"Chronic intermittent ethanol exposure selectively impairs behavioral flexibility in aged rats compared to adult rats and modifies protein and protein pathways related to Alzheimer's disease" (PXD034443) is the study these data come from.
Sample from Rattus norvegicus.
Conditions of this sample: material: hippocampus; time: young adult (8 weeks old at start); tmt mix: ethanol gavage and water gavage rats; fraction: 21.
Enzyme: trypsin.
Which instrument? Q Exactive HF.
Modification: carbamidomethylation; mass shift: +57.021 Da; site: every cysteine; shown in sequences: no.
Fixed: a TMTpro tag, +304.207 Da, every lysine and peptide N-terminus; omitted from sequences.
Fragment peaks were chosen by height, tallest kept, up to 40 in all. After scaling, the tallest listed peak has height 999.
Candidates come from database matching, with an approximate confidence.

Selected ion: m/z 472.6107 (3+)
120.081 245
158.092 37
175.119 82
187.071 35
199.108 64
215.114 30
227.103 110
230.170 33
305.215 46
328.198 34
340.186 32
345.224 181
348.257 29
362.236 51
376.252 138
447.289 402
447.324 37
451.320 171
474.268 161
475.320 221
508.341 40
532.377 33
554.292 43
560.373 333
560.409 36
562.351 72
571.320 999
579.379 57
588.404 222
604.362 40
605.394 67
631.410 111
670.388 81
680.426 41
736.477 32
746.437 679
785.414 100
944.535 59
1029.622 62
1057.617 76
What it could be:
1. AALADVPELGR (prob. 99%)
Modified residues: only the fixed ones
Molecular formula: C56[13C]7H107N15[15N]2O19
Monoisotopic mass: 1414.8105 Da
Mass error: -0.1 ppm
Bond coverage: 9 of 10
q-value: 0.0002
Protein's organism: Rattus norvegicus
Neutral mass: 1414.810 Da
Peak assignments: {"y5": 571.320, "b5": 746.437, "b2": 447.289, "b3": 560.373, "y3": 345.224, "y4": 474.268, "b1": 376.252, "b4": 631.410, "internal PE": 227.103, "y7": 785.414, "y1": 175.119, "y6": 670.388, "internal PE-CO": 199.108, "tag ion": 305.215, "y5-NH3": 554.292, "y1-NH3": 158.092, "internal AD": 187.071, "y3-NH3": 328.198, "a3": 532.377, "internal PEL": 340.186, "y2-NH3": 215.114, "a1": 348.257}